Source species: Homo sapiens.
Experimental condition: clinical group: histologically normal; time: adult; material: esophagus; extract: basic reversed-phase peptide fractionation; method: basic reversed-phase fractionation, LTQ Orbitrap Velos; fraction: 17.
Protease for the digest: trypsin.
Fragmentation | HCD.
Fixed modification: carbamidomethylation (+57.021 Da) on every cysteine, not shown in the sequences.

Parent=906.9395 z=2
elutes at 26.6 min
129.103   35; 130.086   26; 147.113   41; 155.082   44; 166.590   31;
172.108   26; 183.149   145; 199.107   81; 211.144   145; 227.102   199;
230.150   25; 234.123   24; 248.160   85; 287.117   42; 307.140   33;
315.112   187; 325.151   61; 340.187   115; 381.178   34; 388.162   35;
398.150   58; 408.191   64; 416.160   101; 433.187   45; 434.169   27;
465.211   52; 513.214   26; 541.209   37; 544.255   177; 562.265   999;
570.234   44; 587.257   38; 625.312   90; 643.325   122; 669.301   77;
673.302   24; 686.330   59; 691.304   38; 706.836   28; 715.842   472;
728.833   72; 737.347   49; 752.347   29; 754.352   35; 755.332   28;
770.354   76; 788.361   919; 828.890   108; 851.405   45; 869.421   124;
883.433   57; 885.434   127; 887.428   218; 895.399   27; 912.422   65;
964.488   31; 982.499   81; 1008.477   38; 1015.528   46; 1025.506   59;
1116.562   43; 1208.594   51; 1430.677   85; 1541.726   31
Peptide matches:
  (carb)-IPEPGCTKVPEPGCTK, very strong
Modifications: carbamylation on the N-terminus; Chemical formula: C76H125N21O26S2; Calculated monoisotopic mass: 1811.8546 Da; Error: +5.4 ppm; Intensity explained: 71%
Fragment ions:
ion	m/z
a1	129.103
y1-NH3	130.086
y1	147.113
internal PG	155.082
internal PE-CO	199.107
internal PE	227.102
y2-H2O	230.150
y2	248.160
internal PGC	315.112
internal PEPG	381.178
y3	408.191
internal PGCT	416.160
y4	465.211
internal PEPGC	541.209
y5-H2O	544.255
y5	562.265
internal PGCTKV	643.325
y6-H2O	673.302
y6	691.304
y13-H2O(2+)	706.836
y13(2+)	715.842
y7-H2O	770.354
y7	788.361
y15(2+)	828.890
y8-H2O	869.421
y8	887.428
b9-NH3	1008.477
y9	1015.528
b9	1025.506
y10	1116.562
y13	1430.677